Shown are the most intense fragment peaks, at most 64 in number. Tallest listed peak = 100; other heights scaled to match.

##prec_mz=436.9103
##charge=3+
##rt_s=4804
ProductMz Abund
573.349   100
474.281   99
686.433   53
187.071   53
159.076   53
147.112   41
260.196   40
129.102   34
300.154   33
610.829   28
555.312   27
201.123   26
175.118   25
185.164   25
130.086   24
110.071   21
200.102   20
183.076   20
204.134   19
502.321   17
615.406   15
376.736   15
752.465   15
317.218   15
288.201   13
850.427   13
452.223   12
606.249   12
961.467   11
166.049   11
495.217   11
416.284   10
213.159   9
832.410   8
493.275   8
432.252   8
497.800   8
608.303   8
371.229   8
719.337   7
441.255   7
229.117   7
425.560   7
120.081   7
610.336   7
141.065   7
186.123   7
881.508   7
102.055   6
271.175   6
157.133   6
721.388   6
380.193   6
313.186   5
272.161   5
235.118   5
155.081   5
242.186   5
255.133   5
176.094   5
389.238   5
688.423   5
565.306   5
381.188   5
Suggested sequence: AQDLEHLLELK [very strong, 99%]
Formula: C58H97N15O19
Precursor error: +0.4 ppm
Share of listed intensity explained: 36%
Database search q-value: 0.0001
Neutral mass: 1307.709 Da
Explained peaks:
147.112	y1
260.196	y2
129.102	y1-H2O
610.829	y10-NH3 2+
555.312	y9 2+
130.086	y1-NH3
110.071	imm(H)
200.102	b2
183.076	b2-NH3
502.321	y4
615.406	y5
376.736	y6 2+
752.465	y6
495.217	int(DLEH)
493.275	int(LEHL)
432.252	y7-H2O 2+
497.800	y8 2+
371.229	y3-H2O
441.255	y7 2+
610.336	y10-H2O 2+
881.508	y7
102.055	imm(E)
380.193	int(LEH)
242.186	y2-H2O
389.238	y3

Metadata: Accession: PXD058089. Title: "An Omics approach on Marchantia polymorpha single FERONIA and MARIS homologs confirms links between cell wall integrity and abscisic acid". The biological material was derived from Marchantia polymorpha. Recorded for this sample: run type: fraction series; material: thallus with rhizoids; pooled conditions: Tak-1, Tak-2, Mpfer-1, Mpmri-1; extract: strong cation exchange fractionation; fraction: SCX fraction 7. Protease used: trypsin. Instrument and fragmentation method: Q Exactive Plus, HCD.